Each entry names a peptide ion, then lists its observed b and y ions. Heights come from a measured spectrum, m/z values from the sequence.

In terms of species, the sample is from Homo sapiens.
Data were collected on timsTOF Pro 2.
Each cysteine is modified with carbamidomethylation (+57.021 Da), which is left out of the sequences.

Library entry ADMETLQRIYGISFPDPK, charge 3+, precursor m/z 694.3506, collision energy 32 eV
peak_mz=244.166 | relInt=59 | annotation=y2; peak_mz=318.112 | relInt=22 | annotation=b3; peak_mz=447.154 | relInt=52 | annotation=b4; peak_mz=456.245 | relInt=61 | annotation=y4; peak_mz=473.227 | relInt=89 | annotation=b8++; peak_mz=512.261 | relInt=67 | annotation=y9++; peak_mz=529.769 | relInt=38 | annotation=b9++; peak_mz=548.202 | relInt=36 | annotation=b5;
peak_mz=603.314 | relInt=33 | annotation=y5; peak_mz=611.300 | relInt=60 | annotation=b10++; peak_mz=639.811 | relInt=39 | annotation=b11++; peak_mz=646.854 | relInt=46 | annotation=y11++; peak_mz=661.286 | relInt=28 | annotation=b6; peak_mz=690.346 | relInt=34 | annotation=y6; peak_mz=696.353 | relInt=50 | annotation=b12++; peak_mz=710.883 | relInt=32 | annotation=y12++;
peak_mz=739.869 | relInt=38 | annotation=b13++; peak_mz=767.425 | relInt=77 | annotation=y13++; peak_mz=789.345 | relInt=28 | annotation=b7; peak_mz=803.430 | relInt=25 | annotation=y7; peak_mz=813.403 | relInt=47 | annotation=b14++; peak_mz=817.949 | relInt=77 | annotation=y14++; peak_mz=860.451 | relInt=42 | annotation=y8; peak_mz=882.470 | relInt=100 | annotation=y15++;
peak_mz=945.446 | relInt=16 | annotation=b8; peak_mz=947.990 | relInt=41 | annotation=y16++; peak_mz=1005.504 | relInt=57 | annotation=y17++; peak_mz=1023.515 | relInt=26 | annotation=y9; peak_mz=1058.530 | relInt=38 | annotation=b9; peak_mz=1221.593 | relInt=15 | annotation=b10; peak_mz=1278.615 | relInt=18 | annotation=b11; peak_mz=1391.699 | relInt=12 | annotation=b12

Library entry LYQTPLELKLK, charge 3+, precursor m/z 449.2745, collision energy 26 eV
peak_mz=372.255 | relInt=76 | annotation=y6++; peak_mz=388.292 | relInt=56 | annotation=y3; peak_mz=420.781 | relInt=73 | annotation=y7++; peak_mz=471.305 | relInt=98 | annotation=y8++; peak_mz=501.376 | relInt=42 | annotation=y4; peak_mz=535.334 | relInt=47 | annotation=y9++; peak_mz=600.355 | relInt=73 | annotation=b10++; peak_mz=630.419 | relInt=100 | annotation=y5;
peak_mz=716.398 | relInt=63 | annotation=b6; peak_mz=743.503 | relInt=78 | annotation=y6; peak_mz=840.555 | relInt=54 | annotation=y7; peak_mz=845.440 | relInt=44 | annotation=b7; peak_mz=941.603 | relInt=70 | annotation=y8

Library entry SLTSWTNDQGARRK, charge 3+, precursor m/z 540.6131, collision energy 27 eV
peak_mz=302.171 | relInt=36 | annotation=b3; peak_mz=358.220 | relInt=73 | annotation=y6++; peak_mz=389.203 | relInt=34 | annotation=b4; peak_mz=472.755 | relInt=43 | annotation=y8++; peak_mz=523.279 | relInt=51 | annotation=y9++; peak_mz=616.318 | relInt=52 | annotation=y10++; peak_mz=659.834 | relInt=100 | annotation=y11++; peak_mz=710.358 | relInt=72 | annotation=y12++;
peak_mz=715.432 | relInt=45 | annotation=y6

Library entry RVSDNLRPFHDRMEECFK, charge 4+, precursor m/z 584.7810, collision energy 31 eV
peak_mz=421.236 | relInt=58 | annotation=b7++; peak_mz=454.212 | relInt=27 | annotation=y3; peak_mz=458.236 | relInt=71 | annotation=b4; peak_mz=500.223 | relInt=69 | annotation=y7++; peak_mz=543.296 | relInt=56 | annotation=b9++; peak_mz=572.279 | relInt=71 | annotation=b5; peak_mz=611.826 | relInt=100 | annotation=b10++; peak_mz=669.339 | relInt=82 | annotation=b11++;
peak_mz=685.363 | relInt=47 | annotation=b6; peak_mz=712.297 | relInt=6 | annotation=y5; peak_mz=747.390 | relInt=69 | annotation=b12++; peak_mz=748.326 | relInt=54 | annotation=y11++; peak_mz=812.910 | relInt=22 | annotation=b13++; peak_mz=843.338 | relInt=33 | annotation=y6

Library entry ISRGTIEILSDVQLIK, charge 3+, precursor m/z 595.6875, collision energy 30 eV
peak_mz=201.123 | relInt=12 | annotation=b2; peak_mz=258.150 | relInt=6 | annotation=b5++; peak_mz=260.197 | relInt=9 | annotation=y2; peak_mz=300.708 | relInt=13 | annotation=y5++; peak_mz=314.692 | relInt=12 | annotation=b6++; peak_mz=357.224 | relInt=7 | annotation=b3; peak_mz=358.221 | relInt=8 | annotation=y6++; peak_mz=373.281 | relInt=10 | annotation=y3;
peak_mz=379.214 | relInt=19 | annotation=b7++; peak_mz=401.737 | relInt=9 | annotation=y7++; peak_mz=435.756 | relInt=10 | annotation=b8++; peak_mz=458.279 | relInt=9 | annotation=y8++; peak_mz=492.298 | relInt=12 | annotation=b9++; peak_mz=501.340 | relInt=22 | annotation=y4; peak_mz=514.821 | relInt=10 | annotation=y9++; peak_mz=515.294 | relInt=17 | annotation=b5;
peak_mz=535.814 | relInt=11 | annotation=b10++; peak_mz=593.327 | relInt=11 | annotation=b11++; peak_mz=600.408 | relInt=32 | annotation=y5; peak_mz=628.378 | relInt=35 | annotation=b6; peak_mz=642.862 | relInt=6 | annotation=b12++; peak_mz=706.891 | relInt=9 | annotation=b13++; peak_mz=715.435 | relInt=32 | annotation=y6; peak_mz=757.420 | relInt=86 | annotation=b7;
peak_mz=763.433 | relInt=10 | annotation=b14++; peak_mz=802.467 | relInt=100 | annotation=y7; peak_mz=836.486 | relInt=10 | annotation=y15++; peak_mz=870.504 | relInt=64 | annotation=b8; peak_mz=915.551 | relInt=38 | annotation=y8; peak_mz=983.588 | relInt=5 | annotation=b9; peak_mz=1028.635 | relInt=14 | annotation=y9; peak_mz=1070.620 | relInt=3 | annotation=b10;
peak_mz=1157.678 | relInt=8 | annotation=y10; peak_mz=1185.647 | relInt=5 | annotation=b11; peak_mz=1284.716 | relInt=2 | annotation=b12; peak_mz=1412.774 | relInt=5 | annotation=b13